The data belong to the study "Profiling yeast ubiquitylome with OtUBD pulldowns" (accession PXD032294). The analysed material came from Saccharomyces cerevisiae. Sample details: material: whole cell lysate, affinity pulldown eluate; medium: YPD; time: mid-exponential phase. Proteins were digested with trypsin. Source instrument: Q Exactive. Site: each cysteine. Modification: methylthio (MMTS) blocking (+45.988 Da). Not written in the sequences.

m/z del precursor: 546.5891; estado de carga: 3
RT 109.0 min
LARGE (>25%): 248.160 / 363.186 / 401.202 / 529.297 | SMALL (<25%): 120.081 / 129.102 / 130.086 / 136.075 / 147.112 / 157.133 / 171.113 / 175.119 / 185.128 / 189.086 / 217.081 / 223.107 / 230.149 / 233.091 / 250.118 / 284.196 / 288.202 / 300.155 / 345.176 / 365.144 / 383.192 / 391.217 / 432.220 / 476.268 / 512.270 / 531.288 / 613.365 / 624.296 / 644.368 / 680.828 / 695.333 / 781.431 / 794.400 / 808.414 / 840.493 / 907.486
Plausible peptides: {"NYSSEFEHLVQER": "99%"}
Mods: none; Molecular formula: C71H104N20O25; Theoretical neutral mass: 1636.7481 Da; Share of listed intensity explained: 15%; Protein match: UDP-N-acetylglucosamine transferase subunit ALG13 (ALG13, P53178); Location: 50-62; Stretches of unproven order: N1-Y2, S4-E7, Q11-E12
Peaks accounted for: 136.075: immonium Y | 250.118: a2 | 120.081: immonium F | 531.288: y4 | 644.368: y5 | 781.431: y6 | 175.119: y1 | 680.828: y11++ | 365.144: b3 | 391.217: y6++ | 432.220: y3